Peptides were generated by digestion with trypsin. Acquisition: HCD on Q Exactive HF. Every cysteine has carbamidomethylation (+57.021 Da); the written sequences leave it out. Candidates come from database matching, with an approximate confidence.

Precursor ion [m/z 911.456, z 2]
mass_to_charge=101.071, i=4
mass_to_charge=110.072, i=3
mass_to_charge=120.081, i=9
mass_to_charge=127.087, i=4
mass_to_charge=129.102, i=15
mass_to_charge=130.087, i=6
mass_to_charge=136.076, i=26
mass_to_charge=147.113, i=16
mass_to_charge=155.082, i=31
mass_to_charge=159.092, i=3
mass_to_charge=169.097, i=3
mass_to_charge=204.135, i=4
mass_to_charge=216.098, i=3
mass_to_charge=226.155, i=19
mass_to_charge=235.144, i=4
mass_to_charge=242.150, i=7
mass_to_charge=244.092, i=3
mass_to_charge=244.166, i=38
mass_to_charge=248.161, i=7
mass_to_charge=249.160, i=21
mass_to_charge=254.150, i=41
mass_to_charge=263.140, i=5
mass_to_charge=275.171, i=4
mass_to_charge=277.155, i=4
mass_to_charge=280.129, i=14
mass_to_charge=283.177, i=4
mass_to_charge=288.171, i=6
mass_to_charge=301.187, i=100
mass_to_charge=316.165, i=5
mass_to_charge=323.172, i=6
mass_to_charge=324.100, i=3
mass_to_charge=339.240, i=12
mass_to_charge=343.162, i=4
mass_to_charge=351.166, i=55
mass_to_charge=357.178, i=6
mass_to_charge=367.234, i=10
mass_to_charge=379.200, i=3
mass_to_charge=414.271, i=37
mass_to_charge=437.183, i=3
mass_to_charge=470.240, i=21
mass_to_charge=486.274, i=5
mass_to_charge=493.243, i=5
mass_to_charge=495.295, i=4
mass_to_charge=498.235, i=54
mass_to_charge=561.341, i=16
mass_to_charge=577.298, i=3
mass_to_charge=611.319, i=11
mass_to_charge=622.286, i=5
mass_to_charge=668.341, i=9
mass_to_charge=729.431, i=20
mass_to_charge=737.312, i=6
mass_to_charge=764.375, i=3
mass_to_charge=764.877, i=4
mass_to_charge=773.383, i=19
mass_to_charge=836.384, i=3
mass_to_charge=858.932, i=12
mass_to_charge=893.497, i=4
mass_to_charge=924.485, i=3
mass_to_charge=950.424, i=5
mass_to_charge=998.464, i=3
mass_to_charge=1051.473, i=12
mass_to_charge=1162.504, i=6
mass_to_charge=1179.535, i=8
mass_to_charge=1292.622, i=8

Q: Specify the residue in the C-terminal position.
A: Lysine, i.e. K.

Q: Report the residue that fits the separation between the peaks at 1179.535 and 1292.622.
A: The difference is 113.087, which corresponds to leucine or isoleucine (L/I), residue mass 113.084.

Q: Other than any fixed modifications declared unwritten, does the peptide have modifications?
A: No, none.

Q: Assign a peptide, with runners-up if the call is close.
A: YIPGVIQTNVDENMTK
How sure: 0.99

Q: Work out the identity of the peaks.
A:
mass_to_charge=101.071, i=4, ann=Imm-Q
mass_to_charge=110.072, i=3, ann=?
mass_to_charge=120.081, i=9, ann=?
mass_to_charge=127.087, i=4, ann=?
mass_to_charge=129.102, i=15, ann=y1-H2O
mass_to_charge=130.087, i=6, ann=y1-NH3
mass_to_charge=136.076, i=26, ann=Imm-Y
mass_to_charge=147.113, i=16, ann=y1
mass_to_charge=155.082, i=31, ann=?
mass_to_charge=159.092, i=3, ann=?
mass_to_charge=169.097, i=3, ann=?
mass_to_charge=204.135, i=4, ann=?
mass_to_charge=216.098, i=3, ann=?
mass_to_charge=226.155, i=19, ann=?
mass_to_charge=235.144, i=4, ann=?
mass_to_charge=242.150, i=7, ann=?
mass_to_charge=244.092, i=3, ann=?
mass_to_charge=244.166, i=38, ann=?
mass_to_charge=248.161, i=7, ann=y2
mass_to_charge=249.160, i=21, ann=a2
mass_to_charge=254.150, i=41, ann=internal PGV
mass_to_charge=263.140, i=5, ann=?
mass_to_charge=275.171, i=4, ann=?
mass_to_charge=277.155, i=4, ann=b2
mass_to_charge=280.129, i=14, ann=?
mass_to_charge=283.177, i=4, ann=?
mass_to_charge=288.171, i=6, ann=?
mass_to_charge=301.187, i=100, ann=?
mass_to_charge=316.165, i=5, ann=?
mass_to_charge=323.172, i=6, ann=?
mass_to_charge=324.100, i=3, ann=?
mass_to_charge=339.240, i=12, ann=?
mass_to_charge=343.162, i=4, ann=?
mass_to_charge=351.166, i=55, ann=?
mass_to_charge=357.178, i=6, ann=?
mass_to_charge=367.234, i=10, ann=internal IPGV
mass_to_charge=379.200, i=3, ann=y3
mass_to_charge=414.271, i=37, ann=?
mass_to_charge=437.183, i=3, ann=?
mass_to_charge=470.240, i=21, ann=?
mass_to_charge=486.274, i=5, ann=?
mass_to_charge=493.243, i=5, ann=y4
mass_to_charge=495.295, i=4, ann=internal PGVIQ
mass_to_charge=498.235, i=54, ann=?
mass_to_charge=561.341, i=16, ann=?
mass_to_charge=577.298, i=3, ann=?
mass_to_charge=611.319, i=11, ann=?
mass_to_charge=622.286, i=5, ann=y5
mass_to_charge=668.341, i=9, ann=?
mass_to_charge=729.431, i=20, ann=?
mass_to_charge=737.312, i=6, ann=y6
mass_to_charge=764.375, i=3, ann=y14-H2O++
mass_to_charge=764.877, i=4, ann=y14-NH3++
mass_to_charge=773.383, i=19, ann=y14++
mass_to_charge=836.384, i=3, ann=y7
mass_to_charge=858.932, i=12, ann=?
mass_to_charge=893.497, i=4, ann=?
mass_to_charge=924.485, i=3, ann=?
mass_to_charge=950.424, i=5, ann=y8
mass_to_charge=998.464, i=3, ann=?
mass_to_charge=1051.473, i=12, ann=y9
mass_to_charge=1162.504, i=6, ann=y10-NH3
mass_to_charge=1179.535, i=8, ann=y10
mass_to_charge=1292.622, i=8, ann=y11

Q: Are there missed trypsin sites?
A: Zero.